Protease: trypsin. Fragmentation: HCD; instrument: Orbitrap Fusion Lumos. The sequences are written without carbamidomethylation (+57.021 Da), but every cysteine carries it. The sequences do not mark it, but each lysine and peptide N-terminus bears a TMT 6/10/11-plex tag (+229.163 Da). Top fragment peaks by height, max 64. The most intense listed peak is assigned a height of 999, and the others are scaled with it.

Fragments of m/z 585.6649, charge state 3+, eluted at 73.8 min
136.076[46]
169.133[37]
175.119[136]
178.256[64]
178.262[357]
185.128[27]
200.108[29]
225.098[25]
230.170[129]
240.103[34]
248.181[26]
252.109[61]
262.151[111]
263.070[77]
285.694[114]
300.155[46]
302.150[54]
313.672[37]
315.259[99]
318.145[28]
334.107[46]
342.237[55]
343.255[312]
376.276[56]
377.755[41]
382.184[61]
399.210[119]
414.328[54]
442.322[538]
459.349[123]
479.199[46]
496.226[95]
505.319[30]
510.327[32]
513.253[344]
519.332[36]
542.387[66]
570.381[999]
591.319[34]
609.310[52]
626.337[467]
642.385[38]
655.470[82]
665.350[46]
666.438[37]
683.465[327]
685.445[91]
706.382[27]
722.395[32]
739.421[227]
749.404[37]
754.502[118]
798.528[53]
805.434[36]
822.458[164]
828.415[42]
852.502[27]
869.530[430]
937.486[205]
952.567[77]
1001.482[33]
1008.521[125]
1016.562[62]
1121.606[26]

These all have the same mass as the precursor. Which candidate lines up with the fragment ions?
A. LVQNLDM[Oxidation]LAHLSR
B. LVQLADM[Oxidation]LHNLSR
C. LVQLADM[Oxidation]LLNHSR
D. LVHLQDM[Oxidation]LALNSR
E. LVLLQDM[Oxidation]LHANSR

Option C: LVQLADM[Oxidation]LLNHSR.

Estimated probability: 99%
Ion assignments: 175.119 -> y_1; 185.128 -> internal LA; 200.108 -> y_3 2+; 225.098 -> internal HS; 230.170 -> intact tag; 252.109 -> internal NH; 262.151 -> y_2; 263.070 -> internal DM[Oxidation]; 300.155 -> internal LAD; 313.672 -> y_5 2+; 315.259 -> a_1; 334.107 -> internal ADM[Oxidation]; 343.255 -> b_1; 382.184 -> y_3-NH3; 399.210 -> y_3; 414.328 -> a_2; 442.322 -> b_2; 496.226 -> y_4-NH3; 513.253 -> y_4; 542.387 -> a_3; 570.381 -> b_3; 609.310 -> y_5-NH3; 626.337 -> y_5; 655.470 -> a_4; 666.438 -> b_4-NH3; 683.465 -> b_4; 722.395 -> y_6-NH3; 739.421 -> y_6; 754.502 -> b_5; 822.458 -> y_7-CH4SO; 852.502 -> b_6-NH3; 869.530 -> b_6; 937.486 -> y_8-CH4SO; 952.567 -> b_7-CH4SO; 1001.482 -> y_8; 1008.521 -> y_9-CH4SO; 1016.562 -> b_7; 1121.606 -> y_10-CH4SO